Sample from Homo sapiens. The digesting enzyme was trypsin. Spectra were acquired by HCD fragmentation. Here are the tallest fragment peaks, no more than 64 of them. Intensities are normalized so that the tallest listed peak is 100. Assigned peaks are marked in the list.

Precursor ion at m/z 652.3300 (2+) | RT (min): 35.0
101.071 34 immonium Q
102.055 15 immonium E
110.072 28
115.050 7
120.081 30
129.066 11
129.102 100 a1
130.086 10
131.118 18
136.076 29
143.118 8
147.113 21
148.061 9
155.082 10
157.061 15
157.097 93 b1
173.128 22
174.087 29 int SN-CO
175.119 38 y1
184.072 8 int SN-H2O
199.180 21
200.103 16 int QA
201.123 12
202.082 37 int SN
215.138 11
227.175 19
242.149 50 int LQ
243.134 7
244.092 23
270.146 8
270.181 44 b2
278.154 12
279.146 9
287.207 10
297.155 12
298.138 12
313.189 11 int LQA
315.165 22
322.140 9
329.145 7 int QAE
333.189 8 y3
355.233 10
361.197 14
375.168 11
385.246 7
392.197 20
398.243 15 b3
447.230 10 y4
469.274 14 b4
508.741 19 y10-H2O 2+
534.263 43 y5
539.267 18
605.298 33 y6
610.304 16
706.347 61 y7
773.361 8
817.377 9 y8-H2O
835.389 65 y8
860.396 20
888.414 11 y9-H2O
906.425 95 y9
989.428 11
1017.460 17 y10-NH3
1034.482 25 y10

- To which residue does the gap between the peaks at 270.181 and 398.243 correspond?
  The observed gap, 128.062, agrees with the residue mass of glutamine (Q), 128.059.

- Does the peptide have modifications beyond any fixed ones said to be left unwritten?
  Yes, it has carbamylation on the N-terminus.

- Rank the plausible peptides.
  [Carbamyl]-LLQAETASNSAR
Match confidence: strong

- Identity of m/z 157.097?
  The identity of the m/z 157.097 peak is b1: the first residue (L), charge 1+.